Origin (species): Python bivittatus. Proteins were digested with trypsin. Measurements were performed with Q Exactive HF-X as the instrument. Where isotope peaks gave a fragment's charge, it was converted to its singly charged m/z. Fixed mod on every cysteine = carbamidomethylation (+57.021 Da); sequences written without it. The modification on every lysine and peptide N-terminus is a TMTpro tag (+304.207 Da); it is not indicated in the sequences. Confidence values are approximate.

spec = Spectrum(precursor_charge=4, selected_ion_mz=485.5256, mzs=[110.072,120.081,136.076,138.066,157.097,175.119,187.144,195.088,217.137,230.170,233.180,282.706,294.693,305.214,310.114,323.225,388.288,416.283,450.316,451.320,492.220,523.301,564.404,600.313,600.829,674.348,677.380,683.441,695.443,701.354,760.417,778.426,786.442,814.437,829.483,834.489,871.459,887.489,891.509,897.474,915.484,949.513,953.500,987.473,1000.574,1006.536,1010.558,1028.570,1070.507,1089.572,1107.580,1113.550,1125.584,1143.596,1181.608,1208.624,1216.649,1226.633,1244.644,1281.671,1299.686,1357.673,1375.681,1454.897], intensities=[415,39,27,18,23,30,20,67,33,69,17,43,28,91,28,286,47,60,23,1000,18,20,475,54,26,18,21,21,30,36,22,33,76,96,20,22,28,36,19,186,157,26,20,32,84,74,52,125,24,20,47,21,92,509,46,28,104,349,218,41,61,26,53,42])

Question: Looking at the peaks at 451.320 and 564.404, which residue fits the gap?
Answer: Gap: 113.084 | Match: leucine or isoleucine (L/I) | Residue mass: 113.084

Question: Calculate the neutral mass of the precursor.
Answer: 1938.073 Da, i.e. (m/z − 1.00728) × 4.

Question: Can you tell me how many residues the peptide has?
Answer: Length: 12 residues.

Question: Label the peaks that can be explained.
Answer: y(1) (451.320) | y(2) (564.404) | y(2)²⁺ (282.706) | y(3) (695.443) | b(4) (701.354) | b(5) (814.437) | b(6) (915.484) | b(7) (1028.570) | b(8) (1143.596) | b(9) (1244.644) | b(10) (1375.681) | b(6)-H2O (897.474) | b(7)-H2O (1010.558) | b(8)-H2O (1125.584) | b(9)-H2O (1226.633) | b(10)-H2O (1357.673) | a(5) (786.442) | a(6) (887.489) | a(7) (1000.574) | a(9) (1216.649) | immonium H (110.072) | intact tag (305.214)

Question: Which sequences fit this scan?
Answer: HGDSITLDTMLK
Match confidence: 99%

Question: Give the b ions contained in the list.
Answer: b4, b5, b6, b7, b8, b9 and b10.